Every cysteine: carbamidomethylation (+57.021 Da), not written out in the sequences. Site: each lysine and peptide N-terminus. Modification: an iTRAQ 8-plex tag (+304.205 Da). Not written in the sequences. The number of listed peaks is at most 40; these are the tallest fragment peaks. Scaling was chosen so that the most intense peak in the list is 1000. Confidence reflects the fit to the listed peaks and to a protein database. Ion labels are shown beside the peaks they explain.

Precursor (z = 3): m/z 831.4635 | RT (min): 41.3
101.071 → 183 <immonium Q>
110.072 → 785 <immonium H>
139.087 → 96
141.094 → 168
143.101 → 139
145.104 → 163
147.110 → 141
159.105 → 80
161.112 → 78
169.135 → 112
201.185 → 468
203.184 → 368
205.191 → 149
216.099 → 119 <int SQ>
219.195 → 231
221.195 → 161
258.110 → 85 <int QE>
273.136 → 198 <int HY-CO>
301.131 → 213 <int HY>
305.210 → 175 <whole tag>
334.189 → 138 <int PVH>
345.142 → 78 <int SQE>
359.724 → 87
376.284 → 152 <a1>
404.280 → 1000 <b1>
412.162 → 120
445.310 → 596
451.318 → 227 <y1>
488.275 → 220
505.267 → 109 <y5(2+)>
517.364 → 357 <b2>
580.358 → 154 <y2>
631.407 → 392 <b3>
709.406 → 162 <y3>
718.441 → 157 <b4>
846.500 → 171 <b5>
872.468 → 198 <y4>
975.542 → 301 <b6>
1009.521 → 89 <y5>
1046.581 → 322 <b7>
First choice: VLNSQEALQPVHYEEK, probability 90%
PTMs: only the fixed ones
Elemental formula: C97[13C]14H178N28[15N]2O34
Calculated mass: 2491.3532 Da
Backbone bonds with an ion: 12 of 15
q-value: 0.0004
Protein: Amine oxidase [flavin-containing] B (Maob, P19643)
Residues: 371-386
Residues the ladder does not order: L8-V11

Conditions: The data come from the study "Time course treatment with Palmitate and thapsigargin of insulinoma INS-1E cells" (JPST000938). Derived from Rattus rattus. The digesting enzyme was trypsin. Spectra from LTQ Orbitrap Velos, fragmentation method HCD.